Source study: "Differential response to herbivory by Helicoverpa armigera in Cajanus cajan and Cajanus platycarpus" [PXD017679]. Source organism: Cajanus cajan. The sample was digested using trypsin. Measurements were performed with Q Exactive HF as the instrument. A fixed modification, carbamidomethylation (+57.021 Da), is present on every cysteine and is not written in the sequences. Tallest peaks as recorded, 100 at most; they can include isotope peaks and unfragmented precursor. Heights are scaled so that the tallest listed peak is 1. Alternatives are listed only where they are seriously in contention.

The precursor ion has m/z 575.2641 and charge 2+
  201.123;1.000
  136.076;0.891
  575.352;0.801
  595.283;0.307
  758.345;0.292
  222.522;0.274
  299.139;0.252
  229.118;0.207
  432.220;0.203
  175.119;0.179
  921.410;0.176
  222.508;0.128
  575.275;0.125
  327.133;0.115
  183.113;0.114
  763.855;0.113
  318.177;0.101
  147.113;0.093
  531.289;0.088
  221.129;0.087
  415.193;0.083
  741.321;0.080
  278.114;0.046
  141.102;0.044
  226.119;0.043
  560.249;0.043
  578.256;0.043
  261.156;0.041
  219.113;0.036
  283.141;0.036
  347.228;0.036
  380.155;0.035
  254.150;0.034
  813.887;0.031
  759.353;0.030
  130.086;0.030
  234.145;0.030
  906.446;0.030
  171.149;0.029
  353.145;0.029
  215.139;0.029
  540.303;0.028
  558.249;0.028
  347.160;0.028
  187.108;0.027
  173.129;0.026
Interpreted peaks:
y1 +K 147.113
y2 +N 261.156
y3 +G 318.177
y4 +N 432.220
y5 +Y 595.283
y6 +Y 758.345
y7 +Y 921.410
b2 +DL 229.118
y1-17 130.086
y4-17 415.193
y5-17 578.256
y6-17 741.321
a2 201.123
YN internal 278.114
YY-28 internal 299.139
YY internal 327.133
immonium Y 136.076
y6 M+1 759.353
Interpretation: DLYYYNGNK
Probability: 99%
Formula: C53H72N12O17 | Share of listed intensity explained: 61% | Cleavages seen: 7 of 8 | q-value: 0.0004 | Protein match: glycine--tRNA ligase (KK1_019705, A0A151TDH7) | Location: 296-304 | Species: Cajanus cajan | Order taken from the database: D1-L2